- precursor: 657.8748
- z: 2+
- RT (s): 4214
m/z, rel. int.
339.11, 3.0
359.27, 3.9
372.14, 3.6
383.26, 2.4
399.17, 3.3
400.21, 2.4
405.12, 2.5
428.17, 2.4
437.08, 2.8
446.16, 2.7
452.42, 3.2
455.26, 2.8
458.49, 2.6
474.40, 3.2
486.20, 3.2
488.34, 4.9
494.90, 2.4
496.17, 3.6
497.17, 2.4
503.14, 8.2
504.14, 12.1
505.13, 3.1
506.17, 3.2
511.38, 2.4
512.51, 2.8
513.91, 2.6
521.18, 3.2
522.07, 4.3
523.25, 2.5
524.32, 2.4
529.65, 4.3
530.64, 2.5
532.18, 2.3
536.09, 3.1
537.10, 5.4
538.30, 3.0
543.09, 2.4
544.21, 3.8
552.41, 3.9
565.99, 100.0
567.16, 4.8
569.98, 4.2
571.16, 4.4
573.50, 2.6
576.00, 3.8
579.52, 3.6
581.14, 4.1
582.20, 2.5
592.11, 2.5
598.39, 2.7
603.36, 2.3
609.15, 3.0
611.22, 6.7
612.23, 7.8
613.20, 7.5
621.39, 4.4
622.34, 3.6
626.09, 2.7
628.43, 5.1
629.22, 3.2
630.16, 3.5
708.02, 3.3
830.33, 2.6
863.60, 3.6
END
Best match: ALPAVDLFEALR
Match confidence: fairly confident, 90%
Close rivals: none close
Mods: none
Mass error: +0.5 ppm
Explained intensity: 34%
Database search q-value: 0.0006
Neutral mass: 1313.735 Da
Fragment matches: 565.99 -> y10++; 488.34 -> y4; 359.27 -> y3; 452.42 -> b5

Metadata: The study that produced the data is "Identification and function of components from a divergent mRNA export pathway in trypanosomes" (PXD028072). The sample is from Trypanosoma cruzi Dm28c. The study looks for protein interactors of the mRNA export factors TcSub2 and TceIF4AIII in Trypanosoma cruzi, to find new parts of the trypanosome mRNA maturation and export machinery. Each bait purification is paired with a wild-type control purification. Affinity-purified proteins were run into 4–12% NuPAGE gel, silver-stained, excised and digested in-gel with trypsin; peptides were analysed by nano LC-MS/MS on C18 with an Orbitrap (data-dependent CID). Protease used: trypsin. Measured on LTQ Orbitrap XL ETD. Fragment masses are of low resolution, good to about 0.5 m/z.